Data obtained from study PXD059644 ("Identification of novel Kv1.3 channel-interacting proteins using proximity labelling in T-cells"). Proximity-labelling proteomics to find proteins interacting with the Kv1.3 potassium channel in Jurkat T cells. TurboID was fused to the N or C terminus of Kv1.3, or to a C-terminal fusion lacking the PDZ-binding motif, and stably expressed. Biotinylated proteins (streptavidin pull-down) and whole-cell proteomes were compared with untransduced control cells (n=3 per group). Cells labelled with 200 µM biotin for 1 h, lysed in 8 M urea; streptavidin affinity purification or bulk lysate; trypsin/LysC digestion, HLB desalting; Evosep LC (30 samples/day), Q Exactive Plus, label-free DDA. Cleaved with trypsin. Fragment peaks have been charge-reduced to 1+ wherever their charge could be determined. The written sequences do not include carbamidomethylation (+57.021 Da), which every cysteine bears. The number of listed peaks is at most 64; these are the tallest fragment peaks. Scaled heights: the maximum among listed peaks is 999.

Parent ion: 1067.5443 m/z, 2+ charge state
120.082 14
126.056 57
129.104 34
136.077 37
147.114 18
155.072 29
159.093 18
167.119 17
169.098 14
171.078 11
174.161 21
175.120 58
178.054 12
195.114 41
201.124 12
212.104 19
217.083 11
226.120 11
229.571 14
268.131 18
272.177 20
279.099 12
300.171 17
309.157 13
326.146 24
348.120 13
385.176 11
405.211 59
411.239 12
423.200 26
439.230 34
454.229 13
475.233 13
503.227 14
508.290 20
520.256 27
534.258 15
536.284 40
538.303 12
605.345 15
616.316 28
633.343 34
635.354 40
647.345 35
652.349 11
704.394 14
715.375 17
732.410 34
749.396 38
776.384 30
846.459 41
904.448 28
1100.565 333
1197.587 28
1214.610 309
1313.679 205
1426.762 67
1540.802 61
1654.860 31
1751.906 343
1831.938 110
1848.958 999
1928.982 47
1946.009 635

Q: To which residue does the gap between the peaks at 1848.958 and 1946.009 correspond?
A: Measured gap 97.051 versus residue mass 97.053: a match to proline (P).

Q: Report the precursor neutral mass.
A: Multiplying (m/z − 1.00728) by 2 gives a neutral mass of 2133.074 Da.

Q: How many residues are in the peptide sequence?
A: It has 19 residues.

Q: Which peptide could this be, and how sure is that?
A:
#1 STPPPNNLVNPVQELETER - 99%

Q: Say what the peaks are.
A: 167.119 [internal-PP-CO]; 171.078 [b2-H2O+]; 175.120 [y1+]; 195.114 [internal-PP]; 212.104 [internal-PN]; 268.131 [b3-H2O+]; 309.157 [internal-PPN]; 326.146 [internal-PNN]; 405.211 [y3+]; 423.200 [internal-PPNN]; 439.230 [internal-PNNL]; 454.229 [internal-PVQE]; 520.256 [internal-PPPNN]; 534.258 [y4+]; 536.284 [internal-PPNNL]; 538.303 [internal-PNNLV]; 633.343 [internal-PPPNNL]; 635.354 [internal-PPNNLV]; 647.345 [y5+]; 652.349 [internal-PNNLVN]; 776.384 [y6+]; 904.448 [y7+]; 1100.565 [y9+]; 1197.587 [y10-NH3+]; 1214.610 [y10+]; 1313.679 [y11+]; 1426.762 [y12+]; 1540.802 [y13+]; 1654.860 [y14+]; 1751.906 [y15+]; 1831.938 [y16-NH3+]; 1848.958 [y16+]; 1928.982 [y17-NH3+]; 1946.009 [y17+]

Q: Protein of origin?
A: EH domain-binding protein 1 (EHBP1, Q8NDI1), residues 377 to 395.

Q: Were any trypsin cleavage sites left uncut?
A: Count: 0.